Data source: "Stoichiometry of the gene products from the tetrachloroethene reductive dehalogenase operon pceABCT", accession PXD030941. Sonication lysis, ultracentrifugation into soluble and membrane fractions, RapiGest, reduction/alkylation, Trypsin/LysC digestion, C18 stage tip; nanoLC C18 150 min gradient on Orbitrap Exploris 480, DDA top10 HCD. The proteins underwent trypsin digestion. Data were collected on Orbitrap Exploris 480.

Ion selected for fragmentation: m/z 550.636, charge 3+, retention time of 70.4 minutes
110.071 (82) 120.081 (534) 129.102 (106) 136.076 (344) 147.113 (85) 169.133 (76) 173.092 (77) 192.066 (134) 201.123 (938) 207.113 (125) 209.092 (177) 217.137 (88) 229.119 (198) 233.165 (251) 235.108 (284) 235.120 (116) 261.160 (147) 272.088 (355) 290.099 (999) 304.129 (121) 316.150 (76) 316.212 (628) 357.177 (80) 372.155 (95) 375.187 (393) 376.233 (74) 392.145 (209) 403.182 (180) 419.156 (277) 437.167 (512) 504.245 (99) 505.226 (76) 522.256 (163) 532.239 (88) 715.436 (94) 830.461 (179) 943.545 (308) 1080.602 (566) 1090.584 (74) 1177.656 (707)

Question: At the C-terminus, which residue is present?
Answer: K, lysine.

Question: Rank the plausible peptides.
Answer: DIIMPHLDGLGVLEK
P(correct): 99%

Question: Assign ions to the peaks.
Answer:
mz,ion
110.071,immonium H
129.102,y1-H2O
147.113,y1
201.123,a2
229.119,b2
715.436,y7
830.461,y8
943.545,y9
1080.602,y10
1177.656,y11

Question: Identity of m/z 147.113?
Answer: m/z 147.113 is y1: the last residue (K), charge 1+.

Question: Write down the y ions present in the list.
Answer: y1, y7, y8, y9, y10 and y11.